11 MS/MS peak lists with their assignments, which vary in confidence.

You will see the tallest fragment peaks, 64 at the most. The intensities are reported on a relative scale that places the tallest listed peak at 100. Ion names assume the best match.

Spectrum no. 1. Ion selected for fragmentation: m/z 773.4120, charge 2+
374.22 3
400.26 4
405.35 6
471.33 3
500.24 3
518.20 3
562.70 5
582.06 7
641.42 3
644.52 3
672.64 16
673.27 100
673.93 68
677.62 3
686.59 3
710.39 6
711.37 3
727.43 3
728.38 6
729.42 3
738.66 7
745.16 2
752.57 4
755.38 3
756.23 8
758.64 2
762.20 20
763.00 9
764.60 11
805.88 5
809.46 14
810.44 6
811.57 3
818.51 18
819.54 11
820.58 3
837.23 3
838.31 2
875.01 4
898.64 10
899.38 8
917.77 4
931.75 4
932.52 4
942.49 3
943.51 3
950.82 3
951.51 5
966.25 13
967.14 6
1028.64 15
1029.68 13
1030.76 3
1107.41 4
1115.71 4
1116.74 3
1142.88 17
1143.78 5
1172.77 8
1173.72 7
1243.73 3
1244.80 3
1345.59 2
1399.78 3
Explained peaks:
* 818.51 = y8
* 1028.64 = y10
* 819.54 = y8 M+1
* 764.60 = parent-H2O^2
* 1172.77 = y12
* 1173.72 = y12 M+1
* 710.39 = b8-H2O
* 728.38 = b8
* 1115.71 = y11
* 729.42 = b8 M+1
* 1399.78 = b15
* 686.59 = y14^2
* 1243.73 = y13
* 518.20 = b6
* 500.24 = b6-H2O
* 374.22 = b4
Ranked matches: {"SSQAGSPLPPPPSPVK": "high, 90%"}
Protein match: RAP domain-containing protein (CHLRE_19g750497v5, A0A2K3CND6) | Location: 1046-1061

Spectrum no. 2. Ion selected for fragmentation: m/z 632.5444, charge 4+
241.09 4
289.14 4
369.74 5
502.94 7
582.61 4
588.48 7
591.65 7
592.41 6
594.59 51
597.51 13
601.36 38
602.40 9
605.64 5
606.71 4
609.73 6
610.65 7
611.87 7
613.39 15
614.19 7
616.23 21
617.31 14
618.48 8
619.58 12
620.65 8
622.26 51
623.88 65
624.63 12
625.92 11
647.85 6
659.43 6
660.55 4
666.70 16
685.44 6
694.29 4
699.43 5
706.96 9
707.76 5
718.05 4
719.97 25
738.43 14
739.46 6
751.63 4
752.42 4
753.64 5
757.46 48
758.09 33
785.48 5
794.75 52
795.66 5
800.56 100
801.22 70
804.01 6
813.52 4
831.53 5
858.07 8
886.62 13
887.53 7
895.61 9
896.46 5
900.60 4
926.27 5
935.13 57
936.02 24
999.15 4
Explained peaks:
* 801.22 = y13^2
* 623.88 = y17^3
* 935.13 = y17^2
* 757.46 = y12^2
* 601.36 = y5
* 719.97 = y19^3
* 666.70 = y18^3
* 738.43 = y6
* 597.51 = b16^3
* 886.62 = y16^2 or b16-H2O^2
* 895.61 = b16^2
* 602.40 = y5 M+1
* 706.96 = y11^2
* 858.07 = y15^2
* 659.43 = b5
* 813.52 = b7
* 241.09 = b2-NH3
* 999.15 = y18^2
* 289.14 = y2
Ranked matches: {"KEIC(cam)KPGGGSTFTC(cam)HEHPNTNR": "high, 90%"}
Protein match: Uncharacterized protein (CHLRE_09g391282v5, A0A2K3DE62) | Location: 37-58

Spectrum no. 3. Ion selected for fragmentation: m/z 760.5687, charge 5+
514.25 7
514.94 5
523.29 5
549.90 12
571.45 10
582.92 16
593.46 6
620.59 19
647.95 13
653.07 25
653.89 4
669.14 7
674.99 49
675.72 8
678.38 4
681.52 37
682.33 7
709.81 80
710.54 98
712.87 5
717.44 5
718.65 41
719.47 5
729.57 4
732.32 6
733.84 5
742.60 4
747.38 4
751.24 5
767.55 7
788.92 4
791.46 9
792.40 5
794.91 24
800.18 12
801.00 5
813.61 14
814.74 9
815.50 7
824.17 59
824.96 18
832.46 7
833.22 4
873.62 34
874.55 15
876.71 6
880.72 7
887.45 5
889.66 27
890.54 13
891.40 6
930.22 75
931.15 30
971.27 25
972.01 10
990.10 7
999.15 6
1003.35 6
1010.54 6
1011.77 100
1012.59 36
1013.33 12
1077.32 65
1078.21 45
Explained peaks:
* 1011.77 = b17^2
* 709.81 = y12^2
* 930.22 = b16^2
* 1077.32 = b18^2
* 824.17 = y14^2
* 674.99 = b17^3
* 718.65 = b18^3
* 681.52 = y11^2
* 873.62 = b15^2
* 889.66 = y15^2
* 653.07 = y10^2
* 971.27 = y16^2
* 620.59 = b16^3
* 813.61 = b21^3
* 647.95 = y16^3
* 800.18 = b14^2
* 571.45 = y9^2
Ranked matches: {"KAAPPNQRLDYTENFLYMLDGGYNPQYRPNPR": "high, 90%"}
Protein match: Citrate synthase (CHLRE_03g149100v5, A0A2K3DVJ7) | Location: 226-257

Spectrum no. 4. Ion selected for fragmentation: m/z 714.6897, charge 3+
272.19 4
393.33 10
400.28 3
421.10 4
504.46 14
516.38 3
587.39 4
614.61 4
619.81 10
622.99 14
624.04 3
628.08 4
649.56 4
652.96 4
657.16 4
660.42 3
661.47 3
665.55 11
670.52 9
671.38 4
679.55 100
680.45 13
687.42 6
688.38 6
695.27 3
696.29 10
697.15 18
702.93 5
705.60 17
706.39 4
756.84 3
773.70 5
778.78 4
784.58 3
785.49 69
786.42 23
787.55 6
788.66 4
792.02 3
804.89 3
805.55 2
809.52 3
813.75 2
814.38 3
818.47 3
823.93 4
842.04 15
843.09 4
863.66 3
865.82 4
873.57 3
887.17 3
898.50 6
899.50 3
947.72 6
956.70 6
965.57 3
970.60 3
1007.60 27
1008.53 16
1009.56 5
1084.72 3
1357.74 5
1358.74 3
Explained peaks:
* 679.55 = b12^2
* 785.49 = y7
* 1007.60 = y18^2
* 786.42 = y7 M+1
* 622.99 = b11^2
* 393.33 = y7^2
* 670.52 = b12-H2O^2 or y6-H2O
* 898.50 = y8
* 1357.74 = b12
* 587.39 = y5
* 400.28 = b3-NH3
* 863.66 = y16^2
* 1358.74 = b12 M+1
* 899.50 = y8 M+1
* 1084.72 = y9
Ranked matches: {"KC(cam)KPDGGDLSWIPTSEVPR": "high, 90%"}
Protein match: Pherophorin domain-containing protein (CHLRE_06g263700v5, A0A2K3DMU5) | Location: 84-102

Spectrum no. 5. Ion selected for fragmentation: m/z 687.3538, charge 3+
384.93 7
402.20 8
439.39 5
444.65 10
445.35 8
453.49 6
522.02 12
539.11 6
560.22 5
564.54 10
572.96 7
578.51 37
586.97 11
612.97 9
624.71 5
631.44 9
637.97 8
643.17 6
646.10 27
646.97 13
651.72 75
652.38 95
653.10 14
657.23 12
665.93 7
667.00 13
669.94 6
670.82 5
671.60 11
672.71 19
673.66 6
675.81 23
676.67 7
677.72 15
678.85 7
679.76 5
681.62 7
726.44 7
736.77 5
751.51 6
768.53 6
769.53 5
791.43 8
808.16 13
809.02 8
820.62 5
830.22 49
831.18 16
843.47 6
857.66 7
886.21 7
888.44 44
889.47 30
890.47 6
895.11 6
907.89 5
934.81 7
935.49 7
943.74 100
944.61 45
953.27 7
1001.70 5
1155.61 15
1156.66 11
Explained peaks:
* 943.74 = b18^2
* 830.22 = y15^2
* 888.44 = y8
* 578.51 = y11^2
* 889.47 = y8 M+1
* 1155.61 = y11
* 808.16 = b15^2
* 1156.66 = y11 M+1
* 586.97 = b11^2
* 631.44 = y6
* 402.20 = b4
* 791.43 = y7
* 886.21 = b17^2
* 857.66 = b16^2
* 768.53 = b7
* 907.89 = y16^2
* 560.22 = y5
Ranked matches: {"STGRPLRHPGLPC(cam)ANVGDR": "very high, 99%"}

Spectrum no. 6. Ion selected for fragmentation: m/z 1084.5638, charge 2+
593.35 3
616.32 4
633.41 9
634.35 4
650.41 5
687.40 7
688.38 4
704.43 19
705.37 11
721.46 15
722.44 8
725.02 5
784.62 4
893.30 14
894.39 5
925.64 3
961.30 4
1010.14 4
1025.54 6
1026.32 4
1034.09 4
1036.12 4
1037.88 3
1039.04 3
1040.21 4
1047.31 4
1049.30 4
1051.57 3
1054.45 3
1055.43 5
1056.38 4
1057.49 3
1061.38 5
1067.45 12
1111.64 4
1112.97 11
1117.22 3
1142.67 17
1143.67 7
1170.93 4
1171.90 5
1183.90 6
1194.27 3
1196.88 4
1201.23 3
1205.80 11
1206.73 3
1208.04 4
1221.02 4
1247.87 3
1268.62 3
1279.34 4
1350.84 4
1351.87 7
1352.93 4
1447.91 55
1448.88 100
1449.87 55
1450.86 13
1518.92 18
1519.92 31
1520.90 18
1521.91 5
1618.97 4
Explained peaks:
* 1448.88 = a15
* 1447.91 = y13
* 704.43 = b8-NH3
* 1518.92 = y14
* 721.46 = b8
* 893.30 = y17-H2O^2
* 705.37 = b8-NH3 M+1
* 633.41 = b7-NH3
* 722.44 = b8 M+1
* 650.41 = b7
* 1196.88 = y10
* 634.35 = b7-NH3 M+1
* 1350.84 = y12
* 1051.57 = b12-H2O
Ranked matches: {"GPPNANVAPPGPYMIFLLSGR": "moderate, 80%", "PGPNANVAPPGPYMIFLLSGR": "very low, 5%"}
The order of two neighbouring residues is in doubt.

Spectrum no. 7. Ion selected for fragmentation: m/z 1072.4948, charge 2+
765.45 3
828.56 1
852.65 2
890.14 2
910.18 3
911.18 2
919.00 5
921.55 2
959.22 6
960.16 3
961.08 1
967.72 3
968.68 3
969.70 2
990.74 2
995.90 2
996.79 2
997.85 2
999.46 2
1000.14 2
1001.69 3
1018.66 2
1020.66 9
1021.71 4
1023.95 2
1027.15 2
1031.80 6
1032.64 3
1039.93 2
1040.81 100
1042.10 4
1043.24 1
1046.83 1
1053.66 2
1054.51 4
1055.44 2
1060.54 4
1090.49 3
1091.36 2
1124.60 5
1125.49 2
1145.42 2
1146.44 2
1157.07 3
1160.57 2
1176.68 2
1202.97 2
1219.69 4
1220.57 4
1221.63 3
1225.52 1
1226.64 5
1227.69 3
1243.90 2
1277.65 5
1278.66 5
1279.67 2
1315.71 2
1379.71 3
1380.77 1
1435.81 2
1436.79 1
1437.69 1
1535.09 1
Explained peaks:
* 1020.66 = y9
* 1124.60 = b9
* 1278.66 = b11
* 1021.71 = y9 M+1
* 765.45 = y6
* 1379.71 = b12
* 1221.63 = b10
* 1435.81 = y12
* 1176.68 = y10
* 1279.67 = b11 M+1
* 1125.49 = b9 M+1
* 1436.79 = y12 M+1
* 1380.77 = b12 M+1
Ranked matches: {"GM(ox)VFEEMQRPGTPMYNIK": "moderate, 75%", "GMVFEEM(ox)QRPGTPMYNIK": "very low, 15%"}
Positional isomers that this scan does not fully resolve.
Protein match: Elongation factor Tu, chloroplastic (CHLRE_12g516200v5, A8JHX9) | Location: 755-772

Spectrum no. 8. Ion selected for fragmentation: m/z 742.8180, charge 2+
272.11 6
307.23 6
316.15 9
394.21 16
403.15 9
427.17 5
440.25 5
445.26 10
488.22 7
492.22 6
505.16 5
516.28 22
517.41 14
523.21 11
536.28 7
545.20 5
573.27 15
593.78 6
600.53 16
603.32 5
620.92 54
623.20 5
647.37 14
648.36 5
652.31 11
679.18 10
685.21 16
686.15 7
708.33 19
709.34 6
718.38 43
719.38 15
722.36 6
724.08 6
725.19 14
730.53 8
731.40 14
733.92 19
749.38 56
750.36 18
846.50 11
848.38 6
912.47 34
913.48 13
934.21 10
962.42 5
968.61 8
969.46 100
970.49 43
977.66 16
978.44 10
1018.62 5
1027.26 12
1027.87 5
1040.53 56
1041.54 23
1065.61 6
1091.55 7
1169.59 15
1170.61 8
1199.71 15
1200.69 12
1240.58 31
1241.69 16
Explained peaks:
* 969.46 = y8
* 749.38 = y6
* 1040.53 = y9
* 620.92 = y11^2
* 718.38 = b7-H2O
* 970.49 = y8 M+1
* 912.47 = y7
* 1240.58 = y11
* 1041.54 = y9 M+1
* 516.28 = b5
* 733.92 = parent-H2O^2
* 750.36 = y6 M+1
* 1241.69 = y11 M+1
* 394.21 = y3
* 573.27 = b6
* 1169.59 = y10
* 719.38 = b7-H2O M+1
* 731.40 = y6-H2O
* 913.48 = y7 M+1
* 652.31 = y5
* 523.21 = y4
* 445.26 = b4
* 316.15 = b3
* 1170.61 = y10 M+1
* 1091.55 = b10
* 488.22 = a5
* 307.23 = y2
* 427.17 = b4-H2O
* 962.42 = b9
Ranked matches: {"LMAEAGYPEESC(cam)K": "very high, 99%"}
Protein match: Uncharacterized protein (CHLRE_07g345500v5, A0A2K3DKY9) | Location: 164-176

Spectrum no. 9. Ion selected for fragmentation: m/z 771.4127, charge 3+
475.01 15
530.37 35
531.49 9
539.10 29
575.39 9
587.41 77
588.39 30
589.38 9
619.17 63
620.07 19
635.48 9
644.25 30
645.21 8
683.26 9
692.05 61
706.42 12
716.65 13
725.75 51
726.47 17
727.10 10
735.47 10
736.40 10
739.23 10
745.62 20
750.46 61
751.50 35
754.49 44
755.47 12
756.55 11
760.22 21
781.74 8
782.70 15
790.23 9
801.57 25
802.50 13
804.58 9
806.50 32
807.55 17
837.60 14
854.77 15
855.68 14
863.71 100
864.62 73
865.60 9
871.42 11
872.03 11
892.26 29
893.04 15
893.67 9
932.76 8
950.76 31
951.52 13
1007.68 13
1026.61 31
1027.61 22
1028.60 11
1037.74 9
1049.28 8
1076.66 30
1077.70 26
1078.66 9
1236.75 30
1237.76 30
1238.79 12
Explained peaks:
* 863.71 = b14^2
* 587.41 = y6
* 619.17 = y11^2
* 750.46 = y7
* 725.75 = b12^2
* 751.50 = y7 M+1
* 530.37 = y5
* 1026.61 = y9
* 1076.66 = b9
* 588.39 = y6 M+1
* 1236.75 = y11
* 644.25 = b11^2
* 892.26 = b15^2
* 539.10 = b9^2
* 1077.70 = b9 M+1
* 801.57 = b7
* 1027.61 = y9 M+1
* 475.01 = b8^2
* 716.65 = b12-H2O^2
* 802.50 = b7 M+1
* 683.26 = y12^2
* 531.49 = y5 M+1
Ranked matches: {"ARLPYTVFQPLYIYGPNTAK": "high, 90%"}

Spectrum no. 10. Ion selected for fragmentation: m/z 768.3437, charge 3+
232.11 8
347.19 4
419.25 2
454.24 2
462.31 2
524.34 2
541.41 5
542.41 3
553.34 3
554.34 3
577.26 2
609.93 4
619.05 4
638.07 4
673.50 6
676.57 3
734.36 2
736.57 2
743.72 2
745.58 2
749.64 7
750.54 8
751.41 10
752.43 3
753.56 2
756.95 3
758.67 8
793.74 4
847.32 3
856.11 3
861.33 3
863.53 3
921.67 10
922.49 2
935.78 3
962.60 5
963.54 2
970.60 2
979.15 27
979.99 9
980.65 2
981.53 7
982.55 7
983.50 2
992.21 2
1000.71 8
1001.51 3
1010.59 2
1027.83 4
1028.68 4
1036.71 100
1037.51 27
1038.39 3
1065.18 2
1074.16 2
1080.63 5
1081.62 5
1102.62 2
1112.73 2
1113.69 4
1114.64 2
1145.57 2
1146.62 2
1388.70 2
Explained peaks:
* 1036.71 = b17^2
* 979.15 = b16^2
* 921.67 = b15^2
* 1000.71 = y17^2
* 232.11 = y2
* 962.60 = b8
* 347.19 = y3
* 863.53 = b7
* 856.11 = y15^2
* 1065.18 = b18^2
* 462.31 = y4
* 577.26 = y5
Ranked matches: {"FREC(cam)GNVVYTNVMRDDDGR": "very high, 99%"}
Protein match: Gbp1p (GBP1, Q39568) | Location: 31-49

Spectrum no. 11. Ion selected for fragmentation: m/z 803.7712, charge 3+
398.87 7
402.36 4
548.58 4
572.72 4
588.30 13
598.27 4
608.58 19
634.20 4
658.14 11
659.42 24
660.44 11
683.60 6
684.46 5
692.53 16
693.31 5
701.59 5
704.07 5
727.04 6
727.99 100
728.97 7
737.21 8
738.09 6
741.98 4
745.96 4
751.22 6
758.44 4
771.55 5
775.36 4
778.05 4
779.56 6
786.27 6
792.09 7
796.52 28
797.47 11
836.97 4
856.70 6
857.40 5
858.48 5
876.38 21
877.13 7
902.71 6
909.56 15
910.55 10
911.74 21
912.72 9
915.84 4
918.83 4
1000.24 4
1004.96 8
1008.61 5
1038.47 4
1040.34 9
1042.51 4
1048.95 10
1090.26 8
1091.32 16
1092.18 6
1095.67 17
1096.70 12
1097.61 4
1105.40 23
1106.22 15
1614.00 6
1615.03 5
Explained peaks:
* 796.52 = y7
* 659.42 = y6
* 1105.40 = y20^2
* 876.38 = y16^2 or b16^2
* 911.74 = b17^2
* 608.58 = b11^2
* 1095.67 = y10
* 692.53 = b13-H2O^2
* 909.56 = y8
* 588.30 = y5
* 1096.70 = y10 M+1
* 660.44 = y6 M+1
* 658.14 = b12^2
* 797.47 = y7 M+1
* 910.55 = y8 M+1
* 1048.95 = y19^2
* 1040.34 = b19^2
* 1614.00 = b15
* 1008.61 = y9
* 701.59 = b13^2
* 1615.03 = b15 M+1
* 402.36 = y4
* 741.98 = b14-H2O^2
Ranked matches: {"TVLSTRPFQNAVSVLHAWAVGR": "very high, 99%"}
Protein match: Uncharacterized protein (CHLRE_10g463370v5, A0A2K3DC16) | Location: 216-237

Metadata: The specimen is from Chlamydomonas reinhardtii. Conditions of this sample: run type: fraction series; strain: UTEX 2337 (cell wall-less); material: whole cells; extract: nuclear extract (CelLytic PN kit); method: size exclusion fractionation (BioSep-SEC-s4000), Orbitrap Fusion; fraction: 34. Proteins were digested with trypsin. Fragment tolerance: 0.5 m/z.